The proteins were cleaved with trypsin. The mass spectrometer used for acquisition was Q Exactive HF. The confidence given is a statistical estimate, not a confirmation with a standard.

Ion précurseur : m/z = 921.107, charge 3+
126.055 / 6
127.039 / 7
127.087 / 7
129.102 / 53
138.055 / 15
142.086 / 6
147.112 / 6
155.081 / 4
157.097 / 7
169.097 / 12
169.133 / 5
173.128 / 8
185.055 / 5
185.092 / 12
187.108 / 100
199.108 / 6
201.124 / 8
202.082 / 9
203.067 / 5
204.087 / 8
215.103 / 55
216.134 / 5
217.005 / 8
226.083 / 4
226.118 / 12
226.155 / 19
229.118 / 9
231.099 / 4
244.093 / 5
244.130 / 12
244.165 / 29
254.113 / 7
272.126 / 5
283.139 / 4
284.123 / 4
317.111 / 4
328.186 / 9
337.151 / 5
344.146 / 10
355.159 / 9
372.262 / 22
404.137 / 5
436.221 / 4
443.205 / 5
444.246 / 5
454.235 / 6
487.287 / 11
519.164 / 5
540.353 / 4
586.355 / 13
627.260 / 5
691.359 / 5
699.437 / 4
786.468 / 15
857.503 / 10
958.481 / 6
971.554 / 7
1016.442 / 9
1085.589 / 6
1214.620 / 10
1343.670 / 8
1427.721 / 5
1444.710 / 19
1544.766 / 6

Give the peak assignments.
y1 +K = 147.112; y2 +P = 244.165; y3 +K = 372.262; y4 +D = 487.287; y5 +V = 586.355; y6 +I = 699.437; y7 +S = 786.468; y8 +A = 857.503; y9 +N = 971.554; y10 +N = 1085.589; y11 +E = 1214.620; y12 +E = 1343.670; y13 +T = 1444.710; y18++ = 958.481; b2 +DV = 215.103; b3 +I = 328.186; b4 +D = 443.205; y1-H2O = 129.102; y2-H2O = 226.155; y13-NH3 = 1427.721; b6-H2O = 627.260; a2 = 187.108; int(SP-CO) = 157.097; int(TV-CO) = 173.128; int(DS-H2O) = 185.055; int(SP) = 185.092; int(TV) = 201.124; int(SN) = 202.082; int(DS) = 203.067; int(DK-CO) = 216.134; int(EN-H2O) = 226.083; int(ID) = 229.118; int(TE) = 231.099; int(EN) = 244.093; int(DK) = 244.130; int(DSN) = 317.111; int(IDD) = 344.146; int(DSNS) = 404.137

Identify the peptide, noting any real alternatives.
DVIDDSNSPSSTVTEENNASIVDKPK
How sure: high

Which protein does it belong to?
Uncharacterized protein (CNMCM8927_007681, A0AAN5YNG4, Aspergillus lentulus), residues 89 to 114; the same sequence is also encoded elsewhere (other genes: 1).

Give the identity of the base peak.
m/z: 187.108 | Ion: a2 | Description: the first 2 residues (DV), charge 1+, minus CO

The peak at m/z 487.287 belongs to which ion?
The ion at m/z 487.287 is y4, corresponding to the last 4 residues (DKPK), charge 1+.